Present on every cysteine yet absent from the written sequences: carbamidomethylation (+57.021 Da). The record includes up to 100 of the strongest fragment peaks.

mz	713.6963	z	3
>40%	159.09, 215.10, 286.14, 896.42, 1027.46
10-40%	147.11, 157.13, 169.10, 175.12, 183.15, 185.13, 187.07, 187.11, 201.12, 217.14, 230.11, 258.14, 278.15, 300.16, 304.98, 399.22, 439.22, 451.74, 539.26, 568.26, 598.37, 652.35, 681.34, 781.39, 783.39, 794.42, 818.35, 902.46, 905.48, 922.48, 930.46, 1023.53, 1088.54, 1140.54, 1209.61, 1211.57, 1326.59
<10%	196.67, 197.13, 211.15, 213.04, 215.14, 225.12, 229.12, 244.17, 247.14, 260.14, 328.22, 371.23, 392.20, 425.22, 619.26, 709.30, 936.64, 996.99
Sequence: MIRPNNGFWTQLIEYEK - 0.99
Monoisotopic mass: 2138.0619 Da
Precursor error: +2.4 ppm
Explained intensity: 30%
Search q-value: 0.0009
Observed mass: 2138.067 Da
Order not fixed by the main ion series: M1-R3, P4-G7, Y15-E16
Fragment matches: 147.11 -> y1, 439.22 -> y3, 568.26 -> y4, 681.34 -> y5, 794.42 -> y6, 922.48 -> y7, 1023.53 -> y8, 1209.61 -> y9, 201.12 -> b3++, 783.39 -> b7, 392.20 -> b7++, 930.46 -> b8, 996.99 -> b16++, 258.14 -> y2-H2O, 905.48 -> y7-NH3, 217.14 -> a2, 902.46 -> a8, 159.09 -> immonium W

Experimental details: The proteins had been digested by trypsin. The mass spectrometer used was Q Exactive HF-X, with HCD as the fragmentation method.